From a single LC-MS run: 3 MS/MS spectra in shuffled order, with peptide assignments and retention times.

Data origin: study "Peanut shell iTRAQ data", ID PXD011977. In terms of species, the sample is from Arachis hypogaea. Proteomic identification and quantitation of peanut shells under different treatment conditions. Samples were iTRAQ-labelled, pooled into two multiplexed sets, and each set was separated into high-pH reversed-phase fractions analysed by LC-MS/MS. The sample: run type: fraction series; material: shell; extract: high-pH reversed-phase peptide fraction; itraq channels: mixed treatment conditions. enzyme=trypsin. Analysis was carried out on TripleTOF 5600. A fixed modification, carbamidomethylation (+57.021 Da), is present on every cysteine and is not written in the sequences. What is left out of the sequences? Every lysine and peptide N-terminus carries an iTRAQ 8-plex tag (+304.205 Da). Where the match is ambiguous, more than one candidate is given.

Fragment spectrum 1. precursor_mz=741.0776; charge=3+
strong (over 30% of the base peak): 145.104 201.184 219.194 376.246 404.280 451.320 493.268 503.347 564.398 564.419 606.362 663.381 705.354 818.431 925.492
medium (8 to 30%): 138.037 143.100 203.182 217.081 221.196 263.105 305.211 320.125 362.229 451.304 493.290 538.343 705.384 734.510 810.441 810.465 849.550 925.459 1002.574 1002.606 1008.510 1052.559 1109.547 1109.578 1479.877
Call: GMLGFDTAQFDGILK (99%)
Explained peaks: 564.398 y2+ | 451.320 y1+ | 663.381 b4+ | 493.268 b2+ | 606.362 b3+ | 305.211 cleaved tag | 362.229 b1+ | 734.510 y4+ | 925.459 b6+ | 849.550 y5+ | 1008.510 b7-H2O+ | 810.441 b5+ | 320.125 internal-GFD
Elution time: 46.0 minutes

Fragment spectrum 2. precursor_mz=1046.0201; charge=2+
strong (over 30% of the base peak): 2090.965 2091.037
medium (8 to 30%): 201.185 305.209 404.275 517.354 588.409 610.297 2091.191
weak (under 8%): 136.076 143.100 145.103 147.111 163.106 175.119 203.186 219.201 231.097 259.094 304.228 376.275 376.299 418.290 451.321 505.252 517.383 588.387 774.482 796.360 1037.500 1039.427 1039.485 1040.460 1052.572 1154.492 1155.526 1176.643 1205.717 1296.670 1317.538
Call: VIAWYDNEWGYSQR (99%)
Explained peaks: 2091.037 precursor+ | 404.275 b1+ | 588.409 b3+ | 610.297 y5+ | 1317.538 y10+ | 175.119 y1+ | 796.360 y6+ | 1037.500 precursor-NH3++ | 774.482 b4+ | 1052.572 b6+ | 1154.492 y9+ | 136.076 Y immonium
Elution time: 48.4 minutes

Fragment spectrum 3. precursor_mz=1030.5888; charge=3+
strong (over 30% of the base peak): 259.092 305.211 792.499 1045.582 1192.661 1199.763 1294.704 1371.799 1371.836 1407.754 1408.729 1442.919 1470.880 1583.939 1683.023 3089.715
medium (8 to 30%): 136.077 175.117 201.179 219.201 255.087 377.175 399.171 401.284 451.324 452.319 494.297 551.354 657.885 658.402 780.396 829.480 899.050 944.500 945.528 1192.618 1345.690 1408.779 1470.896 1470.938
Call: KYSLVDGVLVNTFTDLEADLIR (99%)
Explained peaks: 1470.880 b8+ | 1371.799 b7+ | 3089.715 precursor+ | 1583.939 b9+ | 1683.023 b10+ | 305.211 cleaved tag | 792.499 b9++ | 1199.763 b5+ | 657.885 b6++ | 175.117 y1+ | 136.077 Y immonium | 401.284 y3+ | 829.480 y7+ | 899.050 b11++ | 944.500 y8+ | 1192.618 y10+
Elution time: 61.1 minutes